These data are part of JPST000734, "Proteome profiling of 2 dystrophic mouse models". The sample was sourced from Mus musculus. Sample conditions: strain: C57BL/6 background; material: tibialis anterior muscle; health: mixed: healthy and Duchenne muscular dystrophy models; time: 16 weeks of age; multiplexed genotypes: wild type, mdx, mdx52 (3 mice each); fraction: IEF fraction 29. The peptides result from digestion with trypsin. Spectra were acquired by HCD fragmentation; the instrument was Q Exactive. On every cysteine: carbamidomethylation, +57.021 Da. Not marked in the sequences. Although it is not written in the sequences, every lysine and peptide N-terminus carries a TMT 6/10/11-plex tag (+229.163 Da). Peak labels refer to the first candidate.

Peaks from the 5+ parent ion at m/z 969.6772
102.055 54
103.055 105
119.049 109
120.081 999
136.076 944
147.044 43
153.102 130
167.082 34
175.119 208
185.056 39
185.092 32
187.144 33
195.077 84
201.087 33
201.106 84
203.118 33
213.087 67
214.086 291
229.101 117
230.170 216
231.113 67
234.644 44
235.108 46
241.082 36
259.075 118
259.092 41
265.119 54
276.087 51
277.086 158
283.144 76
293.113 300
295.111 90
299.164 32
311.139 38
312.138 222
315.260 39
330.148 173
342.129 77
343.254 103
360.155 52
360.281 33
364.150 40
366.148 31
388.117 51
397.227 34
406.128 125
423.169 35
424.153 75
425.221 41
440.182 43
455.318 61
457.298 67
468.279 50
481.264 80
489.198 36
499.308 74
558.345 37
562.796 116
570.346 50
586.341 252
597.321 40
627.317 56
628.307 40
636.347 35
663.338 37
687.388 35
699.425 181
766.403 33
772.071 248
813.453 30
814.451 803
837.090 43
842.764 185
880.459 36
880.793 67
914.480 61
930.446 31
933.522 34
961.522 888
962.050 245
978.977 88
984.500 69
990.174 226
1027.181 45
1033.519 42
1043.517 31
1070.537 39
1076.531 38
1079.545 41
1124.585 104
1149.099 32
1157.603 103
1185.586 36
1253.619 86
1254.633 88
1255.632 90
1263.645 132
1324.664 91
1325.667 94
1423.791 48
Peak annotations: 175.12 is y1 +R | 468.28 is y3 +HR | 234.64 is y3^2 | 597.32 is y4 +E | 299.16 is y4^2 | 636.35 is y10^2 | 930.45 is y15^2 | 978.98 is y16^2 +P | 1157.60 is y17^2 +K | 772.07 is y17^3 | 1263.65 is y19^2 +PD | 842.76 is y19^3 | 880.46 is y20^3 +I | 343.25 is b1 +L | 457.30 is b2 +N | 586.34 is b3 +E | 699.43 is b4 +I | 814.45 is b5 +D | 961.52 is b6 +F | 1124.59 is b7 +Y | 1253.62 is b8 +E | 1324.66 is b9 +A | 1149.10 is y17-NH3^2 | 1254.63 is y19-H2O^2 | 315.26 is a1 | 558.35 is a3 | 933.52 is a6 | 185.09 is internal-PD-CO | 201.09 is internal-EA | 213.09 is internal-PD | 235.11 is internal-SF | 241.08 is internal-EE-H2O | 259.09 is internal-EE | 265.12 is internal-YE-CO | 283.14 is internal-FY-CO | 293.11 is internal-YE | 311.14 is internal-FY | 364.15 is internal-YEA | 440.18 is internal-FYE | 455.32 is internal-KP | 570.35 is internal-PDK | 102.06 is immonium E | 120.08 is immonium F | 136.08 is immonium Y | 230.17 is tag ion | 880.79 is y20^3+i | 1325.67 is b9+i
Peptide call: LNEIDFYEAFMEEPM(+15.99)TIPDKPNSEEEIVSFVEEHRR
Confidence: weak, 50%
Not ruled out: LNEIDFYEAFM(+15.99)EEPMTIPDKPNSEEEIVSFVEEHRR - weak, 45%
Same sequence; the site is what is uncertain.
Source protein: Calsequestrin-1 (Casq1, O09165)
Location: 226-261
Taxon: Mus musculus